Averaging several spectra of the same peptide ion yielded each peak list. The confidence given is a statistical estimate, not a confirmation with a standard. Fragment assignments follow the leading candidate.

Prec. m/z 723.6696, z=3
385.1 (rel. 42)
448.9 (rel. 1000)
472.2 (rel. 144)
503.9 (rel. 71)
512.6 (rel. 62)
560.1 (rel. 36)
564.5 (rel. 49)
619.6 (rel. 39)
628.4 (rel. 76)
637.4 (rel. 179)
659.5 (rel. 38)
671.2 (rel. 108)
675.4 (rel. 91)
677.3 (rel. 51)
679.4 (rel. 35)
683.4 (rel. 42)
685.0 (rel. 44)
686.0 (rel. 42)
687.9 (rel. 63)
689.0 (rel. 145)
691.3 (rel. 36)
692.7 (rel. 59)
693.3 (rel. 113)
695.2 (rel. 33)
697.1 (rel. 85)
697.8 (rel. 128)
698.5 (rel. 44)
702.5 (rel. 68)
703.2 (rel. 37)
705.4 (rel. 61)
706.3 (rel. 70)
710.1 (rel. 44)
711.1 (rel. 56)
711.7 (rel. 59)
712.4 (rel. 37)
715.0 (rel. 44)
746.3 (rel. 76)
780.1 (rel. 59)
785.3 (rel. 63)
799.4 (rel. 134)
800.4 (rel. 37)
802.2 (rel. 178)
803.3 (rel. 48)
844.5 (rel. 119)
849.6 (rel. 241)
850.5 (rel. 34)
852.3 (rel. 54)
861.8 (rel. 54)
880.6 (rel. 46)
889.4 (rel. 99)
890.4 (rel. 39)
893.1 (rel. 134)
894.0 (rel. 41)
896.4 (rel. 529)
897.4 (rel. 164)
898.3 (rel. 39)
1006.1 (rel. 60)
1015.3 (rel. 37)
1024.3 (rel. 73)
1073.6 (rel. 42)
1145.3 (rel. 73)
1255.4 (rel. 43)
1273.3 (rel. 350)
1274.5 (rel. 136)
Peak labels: 560.1 y(5), 799.4 y(8) +PAA, 896.4 y(9) +P, 448.9 y(9)²⁺, 1024.3 y(10) +Q, 693.3 y(14)²⁺, 849.6 y(17)²⁺ +PSE, 893.1 y(18)²⁺ +S, 1006.1 y(20)²⁺ +PE, 385.1 b(4), 472.2 b(5) +S, 785.3 b(8) +PSE, 1145.3 b(12), 1273.3 b(13) +Q, 637.4 b(13)²⁺, 861.8 b(18)²⁺, 800.4 y(8) iso1, 897.4 y(9) iso1, 1274.5 b(13) iso1
Possible identities:
1) ASPESPSEDSSAQPPAAIQDGK, 0.90
Elemental formula: C89H141N25O38
Monoisotopic mass: 2167.9869 Da
Share of listed intensity explained: 56%
Bonds covered: 9 of 21

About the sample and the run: Material from Rattus norvegicus was analysed. MS/MS fragmentation: CID. Fragment tolerance: 0.5 m/z.